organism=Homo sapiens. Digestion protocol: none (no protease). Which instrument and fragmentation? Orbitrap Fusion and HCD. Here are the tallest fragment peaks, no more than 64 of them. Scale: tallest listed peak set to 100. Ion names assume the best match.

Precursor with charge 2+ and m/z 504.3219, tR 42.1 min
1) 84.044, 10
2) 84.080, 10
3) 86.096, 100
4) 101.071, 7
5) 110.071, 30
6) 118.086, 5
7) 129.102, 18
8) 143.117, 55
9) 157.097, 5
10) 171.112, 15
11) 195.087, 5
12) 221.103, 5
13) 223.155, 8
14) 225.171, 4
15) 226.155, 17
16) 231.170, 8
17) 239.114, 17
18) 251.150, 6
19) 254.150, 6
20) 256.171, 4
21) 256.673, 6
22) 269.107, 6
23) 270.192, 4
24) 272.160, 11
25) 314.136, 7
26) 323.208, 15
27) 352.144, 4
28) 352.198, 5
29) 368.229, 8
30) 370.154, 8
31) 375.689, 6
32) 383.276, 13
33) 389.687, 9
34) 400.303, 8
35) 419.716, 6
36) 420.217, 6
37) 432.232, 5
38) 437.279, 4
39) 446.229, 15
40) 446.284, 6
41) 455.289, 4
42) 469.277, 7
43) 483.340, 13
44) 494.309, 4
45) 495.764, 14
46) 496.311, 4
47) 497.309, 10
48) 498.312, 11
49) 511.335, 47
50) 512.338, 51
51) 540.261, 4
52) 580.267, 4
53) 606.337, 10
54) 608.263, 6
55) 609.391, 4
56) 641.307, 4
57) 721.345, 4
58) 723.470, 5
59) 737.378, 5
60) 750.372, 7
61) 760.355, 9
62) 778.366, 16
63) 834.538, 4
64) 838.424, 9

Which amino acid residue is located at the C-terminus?
Valine, symbol V.

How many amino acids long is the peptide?
The peptide is 9 residues long.

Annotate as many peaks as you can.
immonium Q-NH3 at 84.044 | immonium K-NH3 at 84.080 | immonium L/I at 86.096 | immonium Q at 101.071 | y1 at 118.086 | y2-H2O at 157.097 | b4^2+ at 256.171 | b2 at 270.192 | int(PPK) at 323.208 | b3 at 383.276 | a4 at 483.340 | b4-NH3 at 494.309 | y5 at 497.309 | b4 at 511.335

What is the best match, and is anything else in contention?
RLLQPPKGV - fairly confident, 95%
Likely co-fragmented peptide: GLTMHTHIV (2+), giving b2 at 171.112 | y2 at 231.170 | b3 at 272.160 | y3 at 368.229 | y4 at 469.277 | b5 at 540.261 | y5 at 606.337 | b6 at 641.307 | y6 at 737.378 | b7 at 778.366 | y7 at 838.424